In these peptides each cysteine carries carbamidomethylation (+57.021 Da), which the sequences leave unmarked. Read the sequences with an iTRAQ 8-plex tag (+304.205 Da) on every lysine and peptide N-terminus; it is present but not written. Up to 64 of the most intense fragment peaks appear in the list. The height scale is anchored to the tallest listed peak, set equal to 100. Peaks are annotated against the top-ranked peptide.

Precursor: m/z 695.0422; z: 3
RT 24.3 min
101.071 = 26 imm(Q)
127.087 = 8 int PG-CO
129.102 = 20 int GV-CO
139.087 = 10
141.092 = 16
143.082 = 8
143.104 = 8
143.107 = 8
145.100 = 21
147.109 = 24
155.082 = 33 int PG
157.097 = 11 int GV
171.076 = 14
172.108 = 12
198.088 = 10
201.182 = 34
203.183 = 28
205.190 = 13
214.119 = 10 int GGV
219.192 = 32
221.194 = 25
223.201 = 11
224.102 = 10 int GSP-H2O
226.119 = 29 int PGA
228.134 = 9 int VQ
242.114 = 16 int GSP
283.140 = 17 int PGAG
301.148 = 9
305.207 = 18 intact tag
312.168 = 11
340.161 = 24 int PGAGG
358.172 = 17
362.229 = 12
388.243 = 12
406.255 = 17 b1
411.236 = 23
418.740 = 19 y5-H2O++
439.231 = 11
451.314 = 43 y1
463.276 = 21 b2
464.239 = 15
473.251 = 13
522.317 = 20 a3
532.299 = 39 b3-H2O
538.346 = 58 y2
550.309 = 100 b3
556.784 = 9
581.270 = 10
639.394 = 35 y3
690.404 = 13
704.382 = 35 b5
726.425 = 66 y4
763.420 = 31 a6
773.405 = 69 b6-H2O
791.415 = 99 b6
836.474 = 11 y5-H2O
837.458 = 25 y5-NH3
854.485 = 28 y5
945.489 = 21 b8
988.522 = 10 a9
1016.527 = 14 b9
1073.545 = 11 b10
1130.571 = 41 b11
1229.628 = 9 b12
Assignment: TGSPGSPGAGGVQSTSK, very strong
Theoretical neutral mass: 2082.1167 Da
Explained intensity: 71%
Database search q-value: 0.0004
Precursor neutral mass: 2082.105 Da

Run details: Material from Capra hircus was analysed. Sample conditions: strain: Anhui white goat; material: ovary; itraq mix: prepubertal and pubertal ovaries. Digestion enzyme: trypsin. The instrument used was Q Exactive HF.